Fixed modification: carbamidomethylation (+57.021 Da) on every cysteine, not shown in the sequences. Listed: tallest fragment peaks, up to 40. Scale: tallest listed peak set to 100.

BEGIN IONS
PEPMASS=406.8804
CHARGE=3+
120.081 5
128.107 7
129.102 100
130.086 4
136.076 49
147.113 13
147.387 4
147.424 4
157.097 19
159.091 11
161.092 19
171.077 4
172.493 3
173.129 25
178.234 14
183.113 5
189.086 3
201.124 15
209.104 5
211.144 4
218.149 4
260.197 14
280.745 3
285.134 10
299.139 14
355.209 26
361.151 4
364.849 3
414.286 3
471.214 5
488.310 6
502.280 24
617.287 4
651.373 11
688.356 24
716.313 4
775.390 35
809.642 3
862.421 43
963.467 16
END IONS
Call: GVVTSSWFHAK, 99%
Mods: none | Intensity explained: 68% | Source protein: CCAAT/enhancer-binding protein zeta (LOC113505118, A0A7E5WRN4) | Residues: 583-593 | Taxon: Trichoplusia ni
Assigned peaks:
147.113 → y1
218.149 → y2
355.209 → y3
502.280 → y4
688.356 → y5
775.390 → y6
862.421 → y7
963.467 → y8
157.097 → b2
130.086 → y1-NH3
201.124 → y2-NH3
129.102 → a2
161.092 → internal TS-CO
171.077 → internal TS-H2O
189.086 → internal TS
209.104 → internal HA
285.134 → internal FH
361.151 → internal SSW
471.214 → internal WFH
120.081 → Imm-F
159.091 → Imm-W

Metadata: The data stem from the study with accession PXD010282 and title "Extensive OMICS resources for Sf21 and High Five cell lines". Organisms in this study: Spodoptera frugiperda and Trichoplusia ni. Sample conditions: strain: High Five; material: cells; extract: tryptic peptides, high pH reversed-phase prefractionated; method: MaxQuant Andromeda peak list, HCD FTMS. The digestion used trypsin. Where isotope peaks gave a fragment's charge, it was converted to its singly charged m/z.